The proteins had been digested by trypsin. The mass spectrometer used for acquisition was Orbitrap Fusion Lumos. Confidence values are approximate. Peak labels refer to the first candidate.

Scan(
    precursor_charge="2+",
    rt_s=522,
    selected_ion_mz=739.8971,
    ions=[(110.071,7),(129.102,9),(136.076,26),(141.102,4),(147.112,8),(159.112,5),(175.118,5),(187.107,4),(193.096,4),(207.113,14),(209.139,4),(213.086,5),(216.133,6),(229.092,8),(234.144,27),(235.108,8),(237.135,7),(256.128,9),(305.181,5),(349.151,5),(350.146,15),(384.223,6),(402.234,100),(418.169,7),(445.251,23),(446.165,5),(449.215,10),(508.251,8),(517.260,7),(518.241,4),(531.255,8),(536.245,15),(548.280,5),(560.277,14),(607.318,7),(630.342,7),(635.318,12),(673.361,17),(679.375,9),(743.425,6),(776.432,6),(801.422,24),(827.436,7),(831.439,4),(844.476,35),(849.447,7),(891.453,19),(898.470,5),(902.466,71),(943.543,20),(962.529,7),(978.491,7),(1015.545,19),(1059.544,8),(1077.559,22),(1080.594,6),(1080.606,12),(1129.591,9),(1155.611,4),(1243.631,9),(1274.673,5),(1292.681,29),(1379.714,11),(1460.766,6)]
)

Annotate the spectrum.
y4 402.234, y8 844.476, y12 1292.681, y2 234.144, b10 1077.559, y9 943.543, internal-PDH 350.146, b5 536.245, y10 1080.606, b6 635.318, y13 1379.714, internal-PDHV 449.215, y1-H2O 129.102, internal-PAS 256.128, y1 147.112, b10-H2O 1059.544, a5 508.251, immonium H 110.071, b9 962.529, a6 607.318, y5 517.260, y6 630.342, b8 849.447, internal-HV 237.135, y2-H2O 216.133, y4-H2O 384.223, y7 743.425, y3 305.181, y12-H2O 1274.673, internal-PD 213.086, a2 159.112, b8-H2O 831.439, b2 187.107, internal-HV-CO 209.139

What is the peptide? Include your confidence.
1) VSPDHVTLLDPASK, almost certain

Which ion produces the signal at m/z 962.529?
Peak at m/z 962.529, assigned b9: the first 9 residues (VSPDHVTLL), charge 1+.